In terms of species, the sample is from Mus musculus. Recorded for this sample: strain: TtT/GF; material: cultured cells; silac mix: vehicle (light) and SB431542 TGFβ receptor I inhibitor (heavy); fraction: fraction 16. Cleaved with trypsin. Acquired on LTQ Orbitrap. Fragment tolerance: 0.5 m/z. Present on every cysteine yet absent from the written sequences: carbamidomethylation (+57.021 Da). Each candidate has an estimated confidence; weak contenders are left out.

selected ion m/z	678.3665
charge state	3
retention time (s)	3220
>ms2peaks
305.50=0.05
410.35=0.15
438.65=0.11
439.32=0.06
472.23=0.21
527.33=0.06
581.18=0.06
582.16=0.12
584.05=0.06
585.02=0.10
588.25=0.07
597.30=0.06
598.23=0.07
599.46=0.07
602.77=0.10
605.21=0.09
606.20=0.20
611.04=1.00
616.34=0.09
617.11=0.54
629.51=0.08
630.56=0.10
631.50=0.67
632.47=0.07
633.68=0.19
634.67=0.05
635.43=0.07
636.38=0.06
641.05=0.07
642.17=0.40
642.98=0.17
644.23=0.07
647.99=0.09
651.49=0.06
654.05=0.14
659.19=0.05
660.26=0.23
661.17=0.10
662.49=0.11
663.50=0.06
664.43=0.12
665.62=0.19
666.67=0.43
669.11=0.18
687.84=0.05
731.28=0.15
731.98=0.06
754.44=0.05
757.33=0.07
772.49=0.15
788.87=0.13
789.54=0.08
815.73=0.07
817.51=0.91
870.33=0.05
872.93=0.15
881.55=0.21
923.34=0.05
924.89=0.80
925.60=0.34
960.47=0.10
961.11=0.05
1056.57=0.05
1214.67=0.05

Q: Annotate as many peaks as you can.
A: 472.23 (y4), 410.35 (y7^2), 602.77 (y11^2), 631.50 (y12^2), 687.84 (y13^2), 731.28 (y14^2), 788.87 (y15^2), 817.51 (y16^2), 881.55 (y17^2), 924.89 (y18^2), 617.11 (y18^3), 960.47 (y19^2), 659.19 (b7), 1214.67 (b13), 754.44 (b8-18), 772.49 (b8 or b16-18^2)

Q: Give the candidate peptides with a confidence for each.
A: LASQGDSIGSQLGPIHPPPR(+6)
How sure: confident

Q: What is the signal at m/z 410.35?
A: The peak at m/z 410.35 comes from y7^2, that is, the last 7 residues (PIHPPPR), charge 2+.